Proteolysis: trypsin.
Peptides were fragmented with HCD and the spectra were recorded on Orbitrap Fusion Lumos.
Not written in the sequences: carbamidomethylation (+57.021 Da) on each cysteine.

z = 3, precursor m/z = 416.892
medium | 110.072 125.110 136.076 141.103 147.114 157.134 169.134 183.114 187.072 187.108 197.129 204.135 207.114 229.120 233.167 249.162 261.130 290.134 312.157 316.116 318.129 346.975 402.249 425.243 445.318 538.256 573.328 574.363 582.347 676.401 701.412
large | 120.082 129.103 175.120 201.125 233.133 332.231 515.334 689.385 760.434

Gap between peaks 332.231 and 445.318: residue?
The observed gap, 113.087, agrees with the residue mass of leucine or isoleucine (L/I), 113.084.

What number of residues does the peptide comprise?
It has 11 residues.

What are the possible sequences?
M(ox)LDIADELKGK - 99%

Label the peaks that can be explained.
y1-H2O 129.103, y1 147.114, y2-NH3 187.108, b2-CH4SO 197.129, y2 204.135, a2 233.133, b2 261.130, b3-CH4SO 312.157, int ADE 316.116, y3 332.231, b4-CH4SO 425.243, y4 445.318, y5 574.363, y6 689.385, y7 760.434

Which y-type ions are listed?
y1, y2, y3, y4, y5, y6 and y7.

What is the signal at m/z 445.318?
m/z 445.318: y4, the last 4 residues (LKGK), charge 1+.

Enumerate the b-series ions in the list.
b2.

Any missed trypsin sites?
1, after K9.